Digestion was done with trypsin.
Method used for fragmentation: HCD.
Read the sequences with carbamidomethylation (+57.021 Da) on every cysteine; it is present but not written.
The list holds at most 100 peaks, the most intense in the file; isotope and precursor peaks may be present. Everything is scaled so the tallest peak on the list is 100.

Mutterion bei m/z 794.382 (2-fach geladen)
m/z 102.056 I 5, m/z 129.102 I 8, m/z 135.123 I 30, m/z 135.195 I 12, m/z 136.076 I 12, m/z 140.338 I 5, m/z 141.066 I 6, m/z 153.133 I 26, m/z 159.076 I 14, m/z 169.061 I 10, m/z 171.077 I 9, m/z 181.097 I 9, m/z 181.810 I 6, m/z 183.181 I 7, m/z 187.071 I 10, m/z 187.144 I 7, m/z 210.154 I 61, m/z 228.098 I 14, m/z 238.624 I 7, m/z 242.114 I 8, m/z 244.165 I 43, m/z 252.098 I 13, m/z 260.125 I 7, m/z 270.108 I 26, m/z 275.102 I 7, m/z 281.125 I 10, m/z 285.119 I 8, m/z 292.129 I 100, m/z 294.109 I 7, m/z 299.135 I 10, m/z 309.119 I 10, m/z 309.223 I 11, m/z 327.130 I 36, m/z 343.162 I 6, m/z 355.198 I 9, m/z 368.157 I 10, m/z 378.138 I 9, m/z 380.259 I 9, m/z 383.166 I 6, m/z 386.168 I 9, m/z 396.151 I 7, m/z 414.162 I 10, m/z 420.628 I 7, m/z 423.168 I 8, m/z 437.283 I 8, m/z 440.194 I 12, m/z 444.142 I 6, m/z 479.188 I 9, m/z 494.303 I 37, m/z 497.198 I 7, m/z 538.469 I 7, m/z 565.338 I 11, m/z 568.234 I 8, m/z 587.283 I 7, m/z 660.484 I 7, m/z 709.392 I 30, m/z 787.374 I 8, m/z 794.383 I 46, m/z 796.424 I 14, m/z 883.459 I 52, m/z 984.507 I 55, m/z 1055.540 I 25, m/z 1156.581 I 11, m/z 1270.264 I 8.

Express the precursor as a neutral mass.
A neutral mass of 1586.749 Da follows from (m/z − 1.00728) × 2.

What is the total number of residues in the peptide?
Peptide length = 19 residues.

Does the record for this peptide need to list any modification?
The answer is yes: a heavy SILAC label on K19.

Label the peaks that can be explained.
153.13 → y1 +K[+6.0201]
210.15 → y2 +G
309.22 → y3 +V
380.26 → y4 +A
437.28 → y5 +G
494.30 → y6 +G
565.34 → y7 +A
709.39 → y9 +GS
355.20 → y9++
796.42 → y10 +S
883.46 → y11 +S
984.51 → y12 +T
1055.54 → y13 +A
1156.58 → y14 +T
187.07 → b2 +EG
135.12 → y1-H2O
169.06 → b2-H2O
270.11 → b3-H2O
327.13 → b4-H2O
414.16 → b5-H2O
102.06 → a1
159.08 → a2
260.13 → a3
794.38 → precursor++

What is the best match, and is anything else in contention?
EGTGSTATSSGSAGGAVGK[+6.0201]
Estimated confidence: confident
Also possible: n/a